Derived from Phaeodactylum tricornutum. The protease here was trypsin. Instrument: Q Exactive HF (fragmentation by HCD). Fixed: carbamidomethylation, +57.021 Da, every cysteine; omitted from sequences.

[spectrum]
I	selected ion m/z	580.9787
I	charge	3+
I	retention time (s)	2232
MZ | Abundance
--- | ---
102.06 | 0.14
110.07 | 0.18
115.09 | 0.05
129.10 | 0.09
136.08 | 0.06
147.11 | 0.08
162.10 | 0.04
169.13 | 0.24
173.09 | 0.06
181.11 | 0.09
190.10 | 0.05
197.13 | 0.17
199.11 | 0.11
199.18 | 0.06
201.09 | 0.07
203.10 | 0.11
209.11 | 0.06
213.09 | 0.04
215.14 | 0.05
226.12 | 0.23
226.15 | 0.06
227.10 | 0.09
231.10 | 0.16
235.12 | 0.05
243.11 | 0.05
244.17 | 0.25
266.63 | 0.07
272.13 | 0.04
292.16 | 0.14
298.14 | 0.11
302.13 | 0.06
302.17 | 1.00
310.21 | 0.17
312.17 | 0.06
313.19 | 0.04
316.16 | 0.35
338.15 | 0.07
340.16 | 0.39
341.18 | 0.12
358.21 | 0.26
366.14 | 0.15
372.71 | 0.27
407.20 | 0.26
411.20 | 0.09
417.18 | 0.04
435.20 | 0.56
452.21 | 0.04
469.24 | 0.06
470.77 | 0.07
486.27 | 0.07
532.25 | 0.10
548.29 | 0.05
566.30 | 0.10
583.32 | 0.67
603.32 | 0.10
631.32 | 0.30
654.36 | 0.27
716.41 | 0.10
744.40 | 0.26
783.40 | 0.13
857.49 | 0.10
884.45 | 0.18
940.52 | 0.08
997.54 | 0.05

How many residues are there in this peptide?
Residues: 16.

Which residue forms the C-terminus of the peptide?
Lysine (K).

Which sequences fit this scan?
#1 PEAHPVLLTEAPQNPK (99%)

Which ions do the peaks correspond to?
147.11 is y1, 244.17 is y2, 358.21 is y3, 486.27 is y4, 583.32 is y5, 292.16 is y5 2+, 654.36 is y6, 783.40 is y7, 884.45 is y8, 997.54 is y9, 227.10 is b2, 298.14 is b3, 435.20 is b4, 532.25 is b5, 266.63 is b5 2+, 631.32 is b6, 316.16 is b6 2+, 744.40 is b7, 372.71 is b7 2+, 857.49 is b8, 129.10 is y1-H2O, 226.15 is y2-H2O, 341.18 is y3-NH3, 469.24 is y4-NH3, 566.30 is y5-NH3, 417.18 is b4-H2O, 940.52 is b9-H2O, 470.77 is b9-H2O 2+, 199.11 is a2, 407.20 is a4, 603.32 is a6, 716.41 is a7, 169.13 is int(PV-CO), 173.09 is int(EA-CO), 181.11 is int(AH-CO), 197.13 is int(PV), 201.09 is int(EA), 203.10 is int(TE-CO), 209.11 is int(AH), 213.09 is int(TE-H2O), 215.14 is int(LT), 226.12 is int(PQ), 231.10 is int(TE), 235.12 is int(HP), 243.11 is int(QN), 302.13 is int(TEA), 310.21 is int(PVL), 338.15 is int(EAH), 340.16 is int(PQN), 411.20 is int(APQN), 102.06 is immonium E, 110.07 is immonium H

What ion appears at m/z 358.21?
The m/z 358.21 peak is y3, meaning the last 3 residues (NPK), charge 1+.

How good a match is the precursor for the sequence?
The calculated value is m/z 580.9808, and the resulting error is -3.7 ppm.

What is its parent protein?
Actin (PTTT1_LOCUS22685, A0A8J9X3W5), residues 100 to 115 (shared; other genes: 2).